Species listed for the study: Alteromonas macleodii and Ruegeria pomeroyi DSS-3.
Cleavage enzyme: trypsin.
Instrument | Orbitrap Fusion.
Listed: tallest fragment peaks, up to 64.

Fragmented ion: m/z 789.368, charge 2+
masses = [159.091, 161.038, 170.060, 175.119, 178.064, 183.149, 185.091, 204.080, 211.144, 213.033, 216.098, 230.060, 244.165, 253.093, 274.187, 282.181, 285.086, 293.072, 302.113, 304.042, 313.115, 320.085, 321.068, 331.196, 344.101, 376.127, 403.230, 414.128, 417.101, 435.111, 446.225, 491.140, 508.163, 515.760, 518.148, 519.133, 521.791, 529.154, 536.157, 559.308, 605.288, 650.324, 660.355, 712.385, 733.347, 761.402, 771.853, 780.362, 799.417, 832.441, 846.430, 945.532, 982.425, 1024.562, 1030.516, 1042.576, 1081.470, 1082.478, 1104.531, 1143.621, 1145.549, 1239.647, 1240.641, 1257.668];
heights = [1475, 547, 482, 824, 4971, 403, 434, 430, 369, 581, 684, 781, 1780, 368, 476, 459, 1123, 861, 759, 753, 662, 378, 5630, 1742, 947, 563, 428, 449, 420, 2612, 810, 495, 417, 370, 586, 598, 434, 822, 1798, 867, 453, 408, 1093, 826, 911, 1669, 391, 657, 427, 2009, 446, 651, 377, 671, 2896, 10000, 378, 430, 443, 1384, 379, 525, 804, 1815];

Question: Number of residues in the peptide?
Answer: A total of 14 residues.

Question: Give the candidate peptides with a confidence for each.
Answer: C[Carbamidomethyl]C[Carbamidomethyl]NTPLATTLDSPK [very strong]

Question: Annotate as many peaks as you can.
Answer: 183.149 [internal-PL-28]; 185.091 [internal-SP]; 211.144 [internal-PL]; 216.098 [internal-NT]; 244.165 [y_2]; 282.181 [internal-PLA]; 293.072 [a_2]; 321.068 [b_2]; 331.196 [y_3]; 376.127 [internal-C[Carbamidomethyl]NT]; 417.101 [b_3-18]; 435.111 [b_3]; 446.225 [y_4]; 508.163 [a_4]; 518.148 [b_4-18]; 519.133 [b_4-17]; 521.791 [y_10^2]; 536.157 [b_4]; 559.308 [y_5]; 660.355 [y_6]; 761.402 [y_7]; 780.362 [precursor-18^2]; 832.441 [y_8]; 945.532 [y_9]; 1024.562 [y_10-18]; 1042.576 [y_10]; 1143.621 [y_11]; 1239.647 [y_12-18]; 1240.641 [y_12-17]; 1257.668 [y_12]
Likely co-fragmented peptide: WDEDPSIQSDEVR (2+, m/z 788.34): 175.119 [y_1]; 274.187 [y_2]; 302.113 [b_2]; 403.230 [y_3]; 605.288 [y_5]; 733.347 [y_6]; 846.430 [y_7]; 1030.516 [y_9]